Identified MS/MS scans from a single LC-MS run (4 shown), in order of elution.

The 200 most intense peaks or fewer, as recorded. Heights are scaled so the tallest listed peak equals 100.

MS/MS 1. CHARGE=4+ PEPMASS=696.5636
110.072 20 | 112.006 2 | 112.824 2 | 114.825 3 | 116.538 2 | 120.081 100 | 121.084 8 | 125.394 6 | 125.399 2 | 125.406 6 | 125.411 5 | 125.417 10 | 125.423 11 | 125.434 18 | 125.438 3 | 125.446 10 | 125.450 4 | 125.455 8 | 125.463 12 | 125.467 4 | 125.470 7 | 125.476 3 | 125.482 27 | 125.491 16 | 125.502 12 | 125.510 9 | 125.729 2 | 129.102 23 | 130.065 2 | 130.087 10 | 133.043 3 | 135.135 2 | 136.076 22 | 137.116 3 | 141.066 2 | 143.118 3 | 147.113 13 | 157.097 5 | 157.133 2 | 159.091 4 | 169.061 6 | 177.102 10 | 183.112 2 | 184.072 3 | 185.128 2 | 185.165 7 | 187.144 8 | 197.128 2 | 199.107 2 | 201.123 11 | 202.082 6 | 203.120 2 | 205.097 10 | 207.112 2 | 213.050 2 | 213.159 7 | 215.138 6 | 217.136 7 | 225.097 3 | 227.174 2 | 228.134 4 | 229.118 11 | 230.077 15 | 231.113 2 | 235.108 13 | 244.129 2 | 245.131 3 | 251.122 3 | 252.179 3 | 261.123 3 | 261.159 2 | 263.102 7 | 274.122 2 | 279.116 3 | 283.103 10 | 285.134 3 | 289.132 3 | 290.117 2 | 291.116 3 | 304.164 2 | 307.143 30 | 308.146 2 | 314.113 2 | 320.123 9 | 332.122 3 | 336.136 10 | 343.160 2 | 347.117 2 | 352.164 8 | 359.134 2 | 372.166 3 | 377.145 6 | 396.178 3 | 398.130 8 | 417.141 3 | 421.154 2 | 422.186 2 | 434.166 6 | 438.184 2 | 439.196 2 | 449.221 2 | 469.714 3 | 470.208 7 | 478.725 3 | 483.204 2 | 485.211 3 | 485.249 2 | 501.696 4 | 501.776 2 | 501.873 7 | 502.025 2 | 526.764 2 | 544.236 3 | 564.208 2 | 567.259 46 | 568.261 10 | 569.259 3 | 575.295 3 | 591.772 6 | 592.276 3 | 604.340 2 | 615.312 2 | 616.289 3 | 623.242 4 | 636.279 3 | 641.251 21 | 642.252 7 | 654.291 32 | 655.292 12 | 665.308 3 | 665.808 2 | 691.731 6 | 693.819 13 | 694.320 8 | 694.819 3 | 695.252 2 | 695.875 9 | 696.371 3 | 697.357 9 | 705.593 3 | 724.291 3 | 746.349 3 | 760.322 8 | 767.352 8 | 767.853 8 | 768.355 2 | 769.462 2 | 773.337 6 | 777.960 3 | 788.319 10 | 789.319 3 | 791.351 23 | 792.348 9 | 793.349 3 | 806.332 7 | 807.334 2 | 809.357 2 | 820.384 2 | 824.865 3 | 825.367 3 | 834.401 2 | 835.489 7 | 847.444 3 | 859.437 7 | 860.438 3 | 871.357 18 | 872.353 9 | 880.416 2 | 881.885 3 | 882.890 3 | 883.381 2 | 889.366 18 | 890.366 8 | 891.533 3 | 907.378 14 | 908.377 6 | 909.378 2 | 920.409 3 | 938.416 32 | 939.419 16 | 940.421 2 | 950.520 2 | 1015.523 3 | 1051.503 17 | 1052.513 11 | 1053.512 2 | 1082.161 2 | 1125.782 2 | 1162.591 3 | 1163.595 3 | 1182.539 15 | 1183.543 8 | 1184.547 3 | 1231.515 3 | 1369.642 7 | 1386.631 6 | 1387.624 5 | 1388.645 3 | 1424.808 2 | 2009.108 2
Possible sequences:
  EGNDKDFTLNDFGFMIFHSPYC(+57.02)K selected as M+1: 0.90
Modified residues: carbamidomethylation on C22
Fragment matches: imm(F) = 120.081, y4 = 567.259, y5 = 654.291, y7 = 938.416, y2 = 307.143, y6 = 791.351, y1-18 = 129.102, imm(Y) = 136.076, b6-18 = 641.251, imm(H) = 110.072, b8-18 = 889.366, y8 = 1051.503, y7 13C = 939.419, y9 = 1182.539, internal-ND = 230.077, b8 = 907.378, internal-DF-28 = 235.108, y1 = 147.113, y11^2+ = 693.819, y5 13C = 655.292, y8 13C = 1052.513, b3-18 = 283.103, internal-FG = 205.097, internal-GFM = 336.136, y1-17 = 130.087, b7-18 = 788.319, y4 13C = 568.261, internal-FG-28 = 177.102, internal-DFG = 320.123, y6 13C = 792.348, internal-FGF = 352.164, y11^2+ 13C = 694.320, imm(F) 13C = 121.084, internal-TL-28 = 187.144, b4-18 = 398.130, y12^2+ 13C = 767.853, y9 13C = 1183.543, b8-18 13C = 890.366, y12^2+ = 767.352, y3 = 470.208, internal-MI-28 = 217.136, b6-18 13C = 642.252, b7 = 806.332, internal-DF = 263.102, internal-ND-28 = 202.082, y9^2+ = 591.772, b8 13C = 908.377, y6-18 = 773.337, y11 = 1386.631, b2-18 = 169.061, internal-TL = 215.138, internal-NDFG = 434.166, internal-NDF = 377.145, y11 13C = 1387.624, internal-LN = 228.134, b7-18 13C = 789.319, y13^2+ = 824.865, y9 13C2 = 1184.547, imm(C(cam)) = 133.043, y10^2+ = 665.308, y9^2+ 13C = 592.276, y13^2+ 13C = 825.367, y5-18 = 636.279, internal-MI = 245.131, y7^2+ = 469.714, b5 = 544.236, internal-FM = 279.116, y11^2+ 13C2 = 694.819, y6 13C2 = 793.349, internal-FM-28 = 251.122, y14^2+ = 881.885, internal-HSPY = 485.211, y7-18 = 920.409, internal-PY = 261.123, internal-HS = 225.097, internal-FH = 285.134, y6^2+ = 396.178, b11-18 = 1231.515, internal-FHS = 372.166, y2-18 = 289.132, internal-TL-18 = 197.128, y2-17 = 290.117, internal-LND = 343.160, internal-PYC(+57.02) = 421.154, b7 13C = 807.334, y12^2+ 13C2 = 768.355, y8 13C2 = 1053.512, internal-IF = 261.159, internal-DK = 244.129, internal-GFMI = 449.221, y7 13C2 = 940.421, internal-IFHS = 485.249, internal-FGFM = 483.204, y2 13C = 308.146, b8 13C2 = 909.378, y10^2+ 13C = 665.808

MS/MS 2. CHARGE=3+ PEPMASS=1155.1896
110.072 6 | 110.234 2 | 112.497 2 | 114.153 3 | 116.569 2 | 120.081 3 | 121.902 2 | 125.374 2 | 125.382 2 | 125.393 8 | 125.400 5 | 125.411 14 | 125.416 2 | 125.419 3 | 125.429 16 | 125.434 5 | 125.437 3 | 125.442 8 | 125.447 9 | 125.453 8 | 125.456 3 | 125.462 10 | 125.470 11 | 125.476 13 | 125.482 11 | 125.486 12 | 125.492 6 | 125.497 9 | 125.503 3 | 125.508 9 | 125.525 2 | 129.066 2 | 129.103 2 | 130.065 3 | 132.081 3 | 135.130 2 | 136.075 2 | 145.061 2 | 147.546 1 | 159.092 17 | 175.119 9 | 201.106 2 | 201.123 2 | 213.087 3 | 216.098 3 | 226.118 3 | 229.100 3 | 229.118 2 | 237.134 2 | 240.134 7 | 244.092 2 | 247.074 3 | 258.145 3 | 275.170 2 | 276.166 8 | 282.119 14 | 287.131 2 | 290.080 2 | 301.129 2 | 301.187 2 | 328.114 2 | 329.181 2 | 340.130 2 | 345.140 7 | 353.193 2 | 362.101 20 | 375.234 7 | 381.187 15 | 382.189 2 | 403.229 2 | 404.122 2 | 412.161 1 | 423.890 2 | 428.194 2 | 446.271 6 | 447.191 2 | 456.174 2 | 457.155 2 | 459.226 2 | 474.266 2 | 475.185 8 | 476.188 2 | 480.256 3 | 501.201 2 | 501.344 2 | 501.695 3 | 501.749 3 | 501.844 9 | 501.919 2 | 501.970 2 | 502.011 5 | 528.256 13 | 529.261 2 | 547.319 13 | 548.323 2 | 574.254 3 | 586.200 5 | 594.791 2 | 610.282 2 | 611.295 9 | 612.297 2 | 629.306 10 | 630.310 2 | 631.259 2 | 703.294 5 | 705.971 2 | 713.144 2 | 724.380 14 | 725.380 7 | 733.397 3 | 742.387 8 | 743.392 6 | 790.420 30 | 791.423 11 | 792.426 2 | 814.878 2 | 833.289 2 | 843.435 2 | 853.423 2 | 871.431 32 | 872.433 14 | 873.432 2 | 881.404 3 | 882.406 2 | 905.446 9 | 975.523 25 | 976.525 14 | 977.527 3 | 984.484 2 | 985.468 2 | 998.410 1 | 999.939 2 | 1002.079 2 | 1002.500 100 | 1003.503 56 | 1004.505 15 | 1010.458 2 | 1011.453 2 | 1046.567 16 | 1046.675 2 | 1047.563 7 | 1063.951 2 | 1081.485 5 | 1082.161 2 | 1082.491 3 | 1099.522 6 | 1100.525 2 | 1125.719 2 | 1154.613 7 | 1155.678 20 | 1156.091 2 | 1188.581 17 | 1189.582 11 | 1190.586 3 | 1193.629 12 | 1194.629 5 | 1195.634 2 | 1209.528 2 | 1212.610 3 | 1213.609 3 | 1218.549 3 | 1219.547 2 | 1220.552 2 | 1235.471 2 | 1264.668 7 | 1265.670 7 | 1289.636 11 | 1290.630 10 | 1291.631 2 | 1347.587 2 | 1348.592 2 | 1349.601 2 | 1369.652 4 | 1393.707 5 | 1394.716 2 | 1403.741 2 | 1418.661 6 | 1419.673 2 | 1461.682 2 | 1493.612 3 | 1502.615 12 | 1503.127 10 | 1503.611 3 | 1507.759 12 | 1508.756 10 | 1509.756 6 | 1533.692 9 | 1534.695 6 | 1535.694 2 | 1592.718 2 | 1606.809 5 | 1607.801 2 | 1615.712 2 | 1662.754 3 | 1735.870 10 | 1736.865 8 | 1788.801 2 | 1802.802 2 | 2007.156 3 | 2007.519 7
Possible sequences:
  SGHVFTIEPMIC(+57.02)EGGWQDETWPDGWTAVTR selected as M+1: 0.90
Modified residues: carbamidomethylation on C12
Fragment matches: y9 = 1002.500, y9 13C = 1003.503, b8 = 871.431, y7 = 790.420, y10 = 1188.581, imm(W) = 159.092, b4 = 381.187, y9 13C2 = 1004.505, b3 = 282.119, b7-18 = 724.380, b8 13C = 872.433, y5 = 547.319, b5 = 528.256, y10 13C = 1189.582, y11 = 1289.636, y7 13C = 791.423, y11 13C = 1290.630, b6 = 629.306, y8 = 905.446, y1 = 175.119, b6-18 = 611.295, y13 = 1533.692, b7 = 742.387, y2 = 276.166, y3 = 375.234, b7-18 13C = 725.380, y4 = 446.271, y13 13C = 1534.695, imm(H) = 110.072, b10 = 1099.522, y12 = 1418.661, b7 13C = 743.392, internal-PM = 229.100, imm(F) = 120.081, y6 = 733.397, internal-QD-28 = 216.098, y10 13C2 = 1190.586, b11 = 1212.610, y9^2+ = 501.749, b11 13C = 1213.609, internal-PD = 213.087, b10 13C = 1100.525, internal-QD = 244.092, y5 13C = 548.323, y7 13C2 = 792.426, b8-18 = 853.423, b5 13C = 529.261, a4 = 353.193, y11 13C2 = 1291.631, b6 13C = 630.310, y12 13C = 1419.673, internal-C(+57.02)EGG = 404.122, b4 13C = 382.189, y9-17 = 985.468, y13 13C2 = 1535.694, internal-VT = 201.123, b2 = 145.061, b8 13C2 = 873.432, y9-18 = 984.484, a8 = 843.435, internal-PM-28 = 201.106, y10^2+ = 594.791, b15 = 1615.712, internal-PMIC(+57.02)E = 631.259, internal-HV = 237.134, internal-GGW = 301.129, internal-C(+57.02)E = 290.080, b6-18 13C = 612.297

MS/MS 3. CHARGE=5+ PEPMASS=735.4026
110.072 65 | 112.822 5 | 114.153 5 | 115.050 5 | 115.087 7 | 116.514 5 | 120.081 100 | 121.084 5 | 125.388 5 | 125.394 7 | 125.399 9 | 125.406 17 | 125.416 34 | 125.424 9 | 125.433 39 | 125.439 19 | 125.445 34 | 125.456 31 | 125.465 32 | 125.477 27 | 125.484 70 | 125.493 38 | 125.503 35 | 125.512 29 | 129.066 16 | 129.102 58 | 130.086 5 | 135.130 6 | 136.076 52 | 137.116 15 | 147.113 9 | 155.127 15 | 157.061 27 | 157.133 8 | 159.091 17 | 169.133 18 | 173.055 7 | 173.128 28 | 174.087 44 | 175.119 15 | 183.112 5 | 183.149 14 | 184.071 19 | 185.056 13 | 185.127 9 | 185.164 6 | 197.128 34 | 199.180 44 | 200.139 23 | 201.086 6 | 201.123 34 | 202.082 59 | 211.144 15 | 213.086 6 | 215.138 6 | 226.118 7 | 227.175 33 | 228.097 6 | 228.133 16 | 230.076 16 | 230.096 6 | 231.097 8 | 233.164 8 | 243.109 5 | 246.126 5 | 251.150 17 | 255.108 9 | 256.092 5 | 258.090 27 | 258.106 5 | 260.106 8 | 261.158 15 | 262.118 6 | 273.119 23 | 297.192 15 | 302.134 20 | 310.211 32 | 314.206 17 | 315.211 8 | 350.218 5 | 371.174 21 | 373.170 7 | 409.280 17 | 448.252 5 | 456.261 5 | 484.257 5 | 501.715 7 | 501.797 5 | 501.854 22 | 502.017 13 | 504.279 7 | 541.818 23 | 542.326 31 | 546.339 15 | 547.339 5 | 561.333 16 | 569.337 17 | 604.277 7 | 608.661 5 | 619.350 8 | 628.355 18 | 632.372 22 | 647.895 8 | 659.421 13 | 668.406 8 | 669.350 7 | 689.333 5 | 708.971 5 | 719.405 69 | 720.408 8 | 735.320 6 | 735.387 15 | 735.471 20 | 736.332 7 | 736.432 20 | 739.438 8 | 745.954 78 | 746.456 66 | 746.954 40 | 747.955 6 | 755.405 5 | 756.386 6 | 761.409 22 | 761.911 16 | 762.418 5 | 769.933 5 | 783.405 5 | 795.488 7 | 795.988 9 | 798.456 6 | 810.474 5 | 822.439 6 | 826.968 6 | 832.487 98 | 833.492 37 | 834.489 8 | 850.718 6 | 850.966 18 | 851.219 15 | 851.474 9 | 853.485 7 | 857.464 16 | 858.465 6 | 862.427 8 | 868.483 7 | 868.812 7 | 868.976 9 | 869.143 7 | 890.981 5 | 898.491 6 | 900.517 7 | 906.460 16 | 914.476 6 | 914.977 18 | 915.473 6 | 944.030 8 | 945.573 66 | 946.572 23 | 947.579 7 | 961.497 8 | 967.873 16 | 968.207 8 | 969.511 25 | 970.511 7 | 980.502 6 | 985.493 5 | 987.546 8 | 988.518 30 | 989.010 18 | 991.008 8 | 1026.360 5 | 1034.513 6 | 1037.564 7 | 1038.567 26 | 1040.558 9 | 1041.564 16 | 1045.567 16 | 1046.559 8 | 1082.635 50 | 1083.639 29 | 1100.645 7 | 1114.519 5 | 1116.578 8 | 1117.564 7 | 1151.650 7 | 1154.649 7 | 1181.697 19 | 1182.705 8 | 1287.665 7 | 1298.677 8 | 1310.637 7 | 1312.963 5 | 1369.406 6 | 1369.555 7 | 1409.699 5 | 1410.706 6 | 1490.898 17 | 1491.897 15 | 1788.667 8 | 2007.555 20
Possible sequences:
  NSATEAAKPAKPDEKGEMQVVPVLVHLLSAISSVR selected as M+1: 0.90
Modified residues: none
Fragment matches: y8 = 832.487, y14^2+ = 745.954, y7 = 719.405, y9 = 945.573, y14^2+ 13C = 746.456, imm(H) = 110.072, b2 = 202.082, y10 = 1082.635, a2 = 174.087, y14^2+ 13C2 = 746.954, y8 13C = 833.492, internal-PVL = 310.211, y10 13C = 1083.639, y9 13C = 946.572, b3 = 273.119, y10^2+ = 541.818, y6 = 632.372, internal-ATE = 302.134, b2-18 = 184.071, y11 = 1181.697, y14 = 1490.898, internal-LLS = 314.206, internal-VPVL = 409.280, y5 = 561.333, internal-AKP = 297.192, internal-PVLVH = 546.339, y1 = 175.119, y14 13C = 1491.897, b2-17 = 185.056, internal-PVLVHL = 659.421, y15^2+ 13C = 795.988, b3-18 = 255.108, y7 13C = 720.408, y8 13C2 = 834.489, y11 13C = 1182.705, internal-LLS 13C = 315.211, y12^2+ = 647.895, y24^3+ = 868.483, internal-DEK = 373.170, y9 13C2 = 947.579, y24^3+ 13C2 = 869.143, y15^2+ = 795.488, y24^3+ 13C = 868.812, internal-LVH = 350.218, b3-17 = 256.092, y4 = 448.252, internal-PVLVH 13C = 547.339

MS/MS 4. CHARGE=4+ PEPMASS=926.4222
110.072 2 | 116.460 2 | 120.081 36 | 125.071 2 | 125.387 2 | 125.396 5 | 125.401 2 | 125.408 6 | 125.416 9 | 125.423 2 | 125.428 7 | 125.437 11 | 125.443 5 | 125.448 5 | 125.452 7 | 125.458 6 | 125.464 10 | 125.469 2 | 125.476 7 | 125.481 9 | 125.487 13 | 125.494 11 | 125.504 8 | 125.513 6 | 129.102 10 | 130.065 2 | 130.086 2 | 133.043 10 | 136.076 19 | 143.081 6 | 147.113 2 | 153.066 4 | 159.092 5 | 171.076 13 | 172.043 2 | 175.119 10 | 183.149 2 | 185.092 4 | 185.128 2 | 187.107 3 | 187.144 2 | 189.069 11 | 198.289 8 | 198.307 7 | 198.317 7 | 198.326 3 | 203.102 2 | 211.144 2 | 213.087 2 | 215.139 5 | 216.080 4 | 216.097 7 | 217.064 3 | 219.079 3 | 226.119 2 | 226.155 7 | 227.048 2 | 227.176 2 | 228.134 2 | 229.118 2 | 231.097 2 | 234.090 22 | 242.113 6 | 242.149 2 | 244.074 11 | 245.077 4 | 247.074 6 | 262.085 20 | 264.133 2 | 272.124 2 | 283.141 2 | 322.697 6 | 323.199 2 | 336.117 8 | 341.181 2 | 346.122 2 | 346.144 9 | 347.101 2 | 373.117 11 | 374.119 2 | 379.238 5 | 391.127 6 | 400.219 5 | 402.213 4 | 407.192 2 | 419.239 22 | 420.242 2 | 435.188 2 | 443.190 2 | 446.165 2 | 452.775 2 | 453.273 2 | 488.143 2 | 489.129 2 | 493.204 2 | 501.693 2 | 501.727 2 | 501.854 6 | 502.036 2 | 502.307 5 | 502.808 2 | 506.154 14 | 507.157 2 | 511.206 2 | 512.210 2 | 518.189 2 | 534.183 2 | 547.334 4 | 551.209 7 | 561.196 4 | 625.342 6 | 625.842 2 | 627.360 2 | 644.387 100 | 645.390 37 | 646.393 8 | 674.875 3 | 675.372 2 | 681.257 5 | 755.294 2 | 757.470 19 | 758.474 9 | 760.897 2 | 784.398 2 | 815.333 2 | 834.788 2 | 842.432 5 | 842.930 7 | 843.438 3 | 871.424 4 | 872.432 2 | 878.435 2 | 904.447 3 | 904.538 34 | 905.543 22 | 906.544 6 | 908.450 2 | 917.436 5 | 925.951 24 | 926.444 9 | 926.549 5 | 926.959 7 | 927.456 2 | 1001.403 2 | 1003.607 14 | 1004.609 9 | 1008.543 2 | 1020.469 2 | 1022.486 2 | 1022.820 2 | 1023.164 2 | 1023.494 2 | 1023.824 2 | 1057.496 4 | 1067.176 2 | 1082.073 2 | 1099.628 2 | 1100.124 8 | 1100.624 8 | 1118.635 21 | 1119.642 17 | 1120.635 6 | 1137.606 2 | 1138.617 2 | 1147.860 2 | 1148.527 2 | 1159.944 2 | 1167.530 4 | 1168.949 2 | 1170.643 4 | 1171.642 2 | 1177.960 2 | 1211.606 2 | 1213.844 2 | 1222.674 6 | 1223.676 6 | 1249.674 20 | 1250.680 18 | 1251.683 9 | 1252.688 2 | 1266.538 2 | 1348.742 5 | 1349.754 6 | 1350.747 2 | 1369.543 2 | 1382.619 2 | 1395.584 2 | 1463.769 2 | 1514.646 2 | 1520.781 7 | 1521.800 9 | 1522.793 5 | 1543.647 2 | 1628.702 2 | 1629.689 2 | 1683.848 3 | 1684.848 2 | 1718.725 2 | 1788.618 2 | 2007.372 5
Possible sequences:
  C(+57.02)TEDMTEDELREFFSQYGDVMDVFIPKPFR selected as M+1: 0.90
Modified residues: carbamidomethylation on C1
Fragment matches: y5 = 644.387, y5 13C = 645.390, imm(F) = 120.081, y7 = 904.538, y7 13C = 905.543, a2 = 234.090, y3 = 419.239, y9 = 1118.635, y10 = 1249.674, b2 = 262.085, imm(Y) = 136.076, y6 = 757.470, y10 13C = 1250.680, y9 13C = 1119.642, y8 = 1003.607, b4 = 506.154, b2-18 = 244.074, b3-18 = 373.117, a1 = 133.043, y1 = 175.119, y10 13C2 = 1251.683, y6 13C = 758.474, y8 13C = 1004.609, internal-DVM = 346.144, y5 13C2 = 646.393, internal-YGD = 336.117, internal-SQ = 216.097, y13 = 1520.781, internal-PK = 226.155, y14^2+ 13C = 842.930, b3 = 391.127, y5^2+ = 322.697, y10^2+ = 625.342, y11 13C = 1349.754, internal-DM = 247.074, y7 13C2 = 906.544, y8^2+ = 502.307, y11 = 1348.742, y6^2+ = 379.238, y14^2+ = 842.432, y4 = 547.334, internal-ED = 245.077, y3-17 = 402.213, y14^2+ 13C2 = 843.438, internal-DM-28 = 219.079, y14 = 1683.848, y11^2+ = 674.875, internal-GDV = 272.124, y3 13C = 420.242, internal-TE-18 = 213.087, y8^2+ 13C = 502.808, y25^3+ 13C = 1022.820, y5-17 = 627.360, b4 13C = 507.157, internal-TE-28 = 203.102, internal-TE = 231.097, y12 = 1463.769, y14 13C = 1684.848, y10^2+ 13C = 625.842, y13^2+ = 760.897, b12^2+ = 755.294, internal-TED = 346.122, internal-IP = 211.144, internal-YGDV = 435.188, internal-EDE = 374.119, y5^2+ 13C = 323.199, y11 13C2 = 1350.747, y7^2+ = 452.775, internal-IP-28 = 183.149, y7^2+ 13C = 453.273, y25^3+ = 1022.486, y11^2+ 13C = 675.372, b19-17^2+ = 1168.949, y10 13C3 = 1252.688, b4-18 = 488.143, b16-17^2+ = 1001.403

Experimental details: The sample derives from Homo sapiens. Burkitt lymphoma cell lysates digested; whole proteome and phosphotyrosine-enriched peptides analysed by LC-MS/MS on a Q Exactive. The sample: material: Burkitt lymphoma cells; extract: whole proteome; method: Q Exactive LC-MS/MS. Digest: trypsin. Fragmentation | HCD.